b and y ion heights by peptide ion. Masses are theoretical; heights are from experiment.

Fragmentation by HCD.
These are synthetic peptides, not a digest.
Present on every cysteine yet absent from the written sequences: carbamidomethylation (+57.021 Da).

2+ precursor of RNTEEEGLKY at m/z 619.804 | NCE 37
182.081	5	y1
271.151	3	b2
310.176	33	y2
372.199	2	b3
501.242	15	b4
630.284	27	b5
759.327	24	b6
816.348	100	b7
867.409	1	y7
929.432	62	b8
1057.527	5	b9

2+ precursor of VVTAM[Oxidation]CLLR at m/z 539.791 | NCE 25
175.119	5	y1
199.144	37	b2
288.203	4	y2
300.192	6	b3
354.680	5	y5^2
390.199	4	y6^2
401.287	2	y3
440.723	44	y7^2
490.257	11	y8^2
561.318	8	y4
708.353	16	y5
779.390	18	y6
880.438	100	y7
904.463	1	b8
979.506	4	y8

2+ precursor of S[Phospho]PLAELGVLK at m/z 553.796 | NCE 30
147.113	11	y1
260.197	9	y2
265.058	2	b2
359.265	1	y3
378.142	11	b3
416.287	6	y4
449.180	1	b4
470.297	22	y9^2
529.371	10	y5
658.413	17	y6
729.451	100	y7
842.535	21	y8
939.587	4	y9

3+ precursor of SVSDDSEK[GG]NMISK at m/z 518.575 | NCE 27
147.113	6	y1
187.108	22	b2
234.145	21	y2
274.140	1	b3
347.229	7	y3
417.729	2	y6^2
478.269	4	y4
482.250	1	y7^2
525.766	6	y8^2
583.280	12	y9^2
592.312	12	y5
640.793	6	y10^2
684.309	100	y11^2
733.843	4	y12^2
834.450	9	y6
963.493	4	y7
1050.525	5	y8
1165.552	3	y9

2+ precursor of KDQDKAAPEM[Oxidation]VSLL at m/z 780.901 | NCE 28
132.102	2	y1
244.129	12	b2
245.186	16	y2
332.218	5	y3
372.188	6	b3
431.286	4	y4
487.215	19	b4
492.243	4	b9^2
565.761	46	b10^2
578.322	4	y5
615.310	94	b5
658.811	100	b12^2
686.347	21	b6
715.353	71	b13^2
757.384	88	b7
804.417	40	y7
854.437	3	b8
875.454	10	y8
946.491	2	y9
983.479	9	b9
1074.586	4	y10
1130.515	7	b10
1189.613	2	y11
1229.583	8	b11
1316.615	3	b12
1317.672	3	y12
1432.699	2	y13

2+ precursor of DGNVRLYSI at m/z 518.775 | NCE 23
132.102	45	y1
173.056	6	b2
219.134	100	y2
287.099	13	b3
382.197	11	y3
409.711	7	b7^2
453.227	23	b8^2
542.268	12	b5
651.382	22	y5
655.352	21	b6
750.451	10	y6
818.416	94	b7
864.494	8	y7
905.448	50	b8

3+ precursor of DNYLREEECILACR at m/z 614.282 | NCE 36
175.119	35	y1
230.077	39	b2
335.150	17	y2
406.187	53	y3
519.271	100	y4
632.355	38	y5
668.311	5	y10^2
724.853	35	y11^2
792.385	20	y6
806.385	34	y12^2
920.411	6	b7
921.428	8	y7
1049.453	21	b8
1050.471	7	y8
1209.484	17	b9

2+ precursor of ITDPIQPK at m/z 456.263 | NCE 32
147.113	3	y1
215.139	24	b2
244.166	31	y2
291.684	18	y5^2
330.166	2	b3
349.198	2	y6^2
372.224	13	y3
427.219	5	b4
485.308	6	y4
582.361	100	y5
697.388	35	y6
798.436	32	y7